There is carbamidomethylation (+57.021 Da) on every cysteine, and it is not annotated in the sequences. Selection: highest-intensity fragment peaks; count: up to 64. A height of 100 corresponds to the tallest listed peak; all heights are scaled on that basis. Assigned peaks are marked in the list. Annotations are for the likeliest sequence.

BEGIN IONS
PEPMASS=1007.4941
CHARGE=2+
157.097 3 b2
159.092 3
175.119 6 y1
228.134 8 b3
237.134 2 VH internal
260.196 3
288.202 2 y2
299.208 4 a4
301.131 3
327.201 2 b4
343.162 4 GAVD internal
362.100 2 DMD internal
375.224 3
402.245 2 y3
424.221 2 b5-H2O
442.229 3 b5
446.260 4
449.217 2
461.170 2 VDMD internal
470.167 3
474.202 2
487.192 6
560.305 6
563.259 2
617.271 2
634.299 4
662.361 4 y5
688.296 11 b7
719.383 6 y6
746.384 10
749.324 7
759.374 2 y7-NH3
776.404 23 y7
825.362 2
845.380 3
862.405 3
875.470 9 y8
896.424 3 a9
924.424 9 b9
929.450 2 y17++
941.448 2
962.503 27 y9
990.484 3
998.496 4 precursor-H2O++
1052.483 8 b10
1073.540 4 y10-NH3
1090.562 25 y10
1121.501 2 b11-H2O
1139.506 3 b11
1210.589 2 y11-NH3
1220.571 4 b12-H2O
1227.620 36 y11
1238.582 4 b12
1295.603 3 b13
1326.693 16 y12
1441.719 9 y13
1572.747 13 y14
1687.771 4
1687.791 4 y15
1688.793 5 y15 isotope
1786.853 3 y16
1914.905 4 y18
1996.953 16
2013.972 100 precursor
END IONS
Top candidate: VGAVDMDVHQSVGGPYNIR [firm]
Molecular formula: C86H136N26O28S; Calculated monoisotopic mass: 2012.9738 Da; Precursor mass error: -0.1 ppm; Share of listed intensity explained: 80%; Cleavages seen: 17 of 18; Source protein: protein disulfide-isomerase (NEMVEDRAFT_v1g117546, A7SGL1); Species: Nematostella vectensis; Observed mass: 2012.974 Da; Order taken from the database: P15-Y16

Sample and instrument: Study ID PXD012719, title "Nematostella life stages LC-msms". The specimen is from Nematostella vectensis. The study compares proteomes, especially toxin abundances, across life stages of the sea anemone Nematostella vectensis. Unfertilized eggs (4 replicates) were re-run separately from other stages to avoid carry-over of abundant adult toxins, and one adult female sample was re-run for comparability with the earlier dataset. Proteolysis was carried out with trypsin. The peptides were measured on Q Exactive. Note that fragments of known charge are reported as if singly charged.